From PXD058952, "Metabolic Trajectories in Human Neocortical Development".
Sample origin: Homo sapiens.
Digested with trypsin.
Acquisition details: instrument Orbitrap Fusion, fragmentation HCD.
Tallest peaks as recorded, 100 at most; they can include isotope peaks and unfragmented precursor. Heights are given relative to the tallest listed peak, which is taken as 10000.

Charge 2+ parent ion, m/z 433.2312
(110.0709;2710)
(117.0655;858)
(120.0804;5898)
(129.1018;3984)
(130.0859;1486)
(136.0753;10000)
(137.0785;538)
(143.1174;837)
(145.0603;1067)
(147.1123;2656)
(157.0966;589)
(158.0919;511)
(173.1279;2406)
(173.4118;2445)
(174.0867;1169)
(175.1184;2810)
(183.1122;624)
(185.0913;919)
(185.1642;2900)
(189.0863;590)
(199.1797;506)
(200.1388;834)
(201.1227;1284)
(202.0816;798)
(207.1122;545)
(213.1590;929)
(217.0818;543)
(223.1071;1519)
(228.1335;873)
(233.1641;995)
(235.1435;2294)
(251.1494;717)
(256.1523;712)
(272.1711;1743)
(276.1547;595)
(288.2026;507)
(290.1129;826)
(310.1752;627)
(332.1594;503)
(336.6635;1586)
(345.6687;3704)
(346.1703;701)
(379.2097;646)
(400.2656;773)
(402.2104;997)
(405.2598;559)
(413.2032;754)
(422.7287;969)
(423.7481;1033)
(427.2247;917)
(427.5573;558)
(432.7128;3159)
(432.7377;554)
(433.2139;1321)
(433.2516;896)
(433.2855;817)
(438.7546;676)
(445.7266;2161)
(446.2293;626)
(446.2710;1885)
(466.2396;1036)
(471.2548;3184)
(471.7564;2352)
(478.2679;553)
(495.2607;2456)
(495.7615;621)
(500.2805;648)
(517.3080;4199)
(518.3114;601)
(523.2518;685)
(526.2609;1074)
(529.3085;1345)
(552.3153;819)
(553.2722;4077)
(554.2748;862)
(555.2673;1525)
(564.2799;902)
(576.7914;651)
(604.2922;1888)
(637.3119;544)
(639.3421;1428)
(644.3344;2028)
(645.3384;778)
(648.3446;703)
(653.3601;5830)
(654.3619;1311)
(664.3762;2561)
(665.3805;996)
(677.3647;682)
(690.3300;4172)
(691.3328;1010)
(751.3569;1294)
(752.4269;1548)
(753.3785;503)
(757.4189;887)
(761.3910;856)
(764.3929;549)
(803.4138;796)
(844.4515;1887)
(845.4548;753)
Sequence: NSFASALR
Posterior probability: 0.99
Theoretical neutral mass: 864.4454 Da
Mass error: +2.9 ppm
Explained intensity: 15%
Backbone bonds with an ion: 5 of 7
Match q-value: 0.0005
From protein: CCR4-NOT transcription complex subunit 1 (CNOT1, A5YKK6)
Residues: 1471-1478
Taxon: Homo sapiens
Order not shown by the fragments: N1-S2, S5-A6
Ions assigned:
imm(F): 120.0804
y1-NH3: 158.0919
a2: 174.0867
y1: 175.1184
b2: 202.0816
y2: 288.2026
y4: 446.2710
y5-NH3: 500.2805
y5: 517.3080
y5 isotope: 518.3114
y6: 664.3762
y6 isotope: 665.3805
Probably mixed in: GSYVSIHSSGFR, 3+, precursor 432.88. Ions: b2 145.0603, y3 379.2097, y4 466.2396, y5 553.2722, y6 690.3300, y7 803.4138